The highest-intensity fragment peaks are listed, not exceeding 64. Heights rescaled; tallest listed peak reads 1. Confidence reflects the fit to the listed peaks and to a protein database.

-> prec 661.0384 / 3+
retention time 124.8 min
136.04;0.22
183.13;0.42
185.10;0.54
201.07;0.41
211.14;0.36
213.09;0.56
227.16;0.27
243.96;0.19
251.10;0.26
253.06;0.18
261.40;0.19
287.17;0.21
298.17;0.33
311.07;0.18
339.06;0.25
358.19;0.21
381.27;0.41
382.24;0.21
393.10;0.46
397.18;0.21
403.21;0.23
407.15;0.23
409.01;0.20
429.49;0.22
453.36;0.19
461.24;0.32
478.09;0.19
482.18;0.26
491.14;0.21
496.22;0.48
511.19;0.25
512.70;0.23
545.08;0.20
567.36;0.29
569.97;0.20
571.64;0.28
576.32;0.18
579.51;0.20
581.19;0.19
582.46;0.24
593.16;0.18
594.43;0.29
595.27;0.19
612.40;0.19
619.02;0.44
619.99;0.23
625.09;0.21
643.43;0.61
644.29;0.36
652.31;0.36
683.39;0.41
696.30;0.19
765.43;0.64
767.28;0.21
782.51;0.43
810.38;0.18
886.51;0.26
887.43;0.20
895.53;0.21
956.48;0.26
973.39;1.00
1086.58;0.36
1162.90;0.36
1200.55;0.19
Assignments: 136.04 is immonium Y; 185.10 is a2; 213.09 is b2; 381.27 is y3; 397.18 is b4; 496.22 is y4; 511.19 is b5; 594.43 is b6-H2O; 612.40 is b6; 683.39 is b7; 765.43 is b8-NH3; 782.51 is b8; 886.51 is y7; 895.53 is b9; 956.48 is y8-NH3; 973.39 is y8; 1086.58 is y9
Assignment: VLALNTAVLLSNLYDYAK
Assignment confidence: 99%
Also possible: none
Elemental formula: C92H149N21O27 | Theoretical neutral mass: 1980.0932 Da | Error: +0.1 ppm | Bonds covered: 11 of 17 | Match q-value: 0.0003 | Species: Solanum lycopersicum

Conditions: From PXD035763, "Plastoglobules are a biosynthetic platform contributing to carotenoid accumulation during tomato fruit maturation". The specimen is from Solanum lycopersicum. Experimental condition: strain: Micro-Tom; material: fruit plastoglobules. Proteins were proteolysed with trypsin. Spectra were acquired on Orbitrap Exploris 480. Fragment tolerance: 0.5 m/z.